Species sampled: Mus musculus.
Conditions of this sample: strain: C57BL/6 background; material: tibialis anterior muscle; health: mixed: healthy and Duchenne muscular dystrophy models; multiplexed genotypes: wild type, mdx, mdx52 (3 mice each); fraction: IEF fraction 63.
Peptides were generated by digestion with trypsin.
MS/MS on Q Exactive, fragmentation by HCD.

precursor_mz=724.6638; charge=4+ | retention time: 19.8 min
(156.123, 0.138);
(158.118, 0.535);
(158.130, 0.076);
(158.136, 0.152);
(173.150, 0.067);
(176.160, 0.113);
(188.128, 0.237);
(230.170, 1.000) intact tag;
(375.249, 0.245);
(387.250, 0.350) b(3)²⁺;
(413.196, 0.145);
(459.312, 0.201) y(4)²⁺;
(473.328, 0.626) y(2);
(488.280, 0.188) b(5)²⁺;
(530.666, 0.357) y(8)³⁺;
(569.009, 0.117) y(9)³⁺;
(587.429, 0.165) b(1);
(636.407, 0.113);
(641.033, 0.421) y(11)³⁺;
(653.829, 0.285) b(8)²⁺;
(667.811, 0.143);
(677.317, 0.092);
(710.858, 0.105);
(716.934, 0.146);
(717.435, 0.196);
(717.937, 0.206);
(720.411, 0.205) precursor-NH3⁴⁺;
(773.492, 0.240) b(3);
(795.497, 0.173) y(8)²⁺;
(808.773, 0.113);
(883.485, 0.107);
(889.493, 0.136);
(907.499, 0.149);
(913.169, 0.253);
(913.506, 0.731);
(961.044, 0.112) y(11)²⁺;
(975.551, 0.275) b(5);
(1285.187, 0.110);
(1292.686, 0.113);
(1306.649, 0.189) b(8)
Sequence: [TMT6plex]-K[TMT6plex]ADSDSEDK[TMT6plex]GEESK[TMT6plex]PK[TMT6plex] (90%)
PTMs: a TMT 6/10/11-plex tag on the N-terminus, a TMT 6/10/11-plex tag on K1, a TMT 6/10/11-plex tag on K9, a TMT 6/10/11-plex tag on K14 and a TMT 6/10/11-plex tag on K16 | Molecular formula: C110[13C]20H216N25[15N]5O42 | Calculated mass: 2894.6211 Da | Intensity explained: 53% | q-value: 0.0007 | From protein: Chromobox protein homolog 1 (Cbx1, P83917) | Organism: Mus musculus | Residues the ladder does not order: A2-D3, S4-D5, S6-E7, K9-E12, S13-K14, P15-K16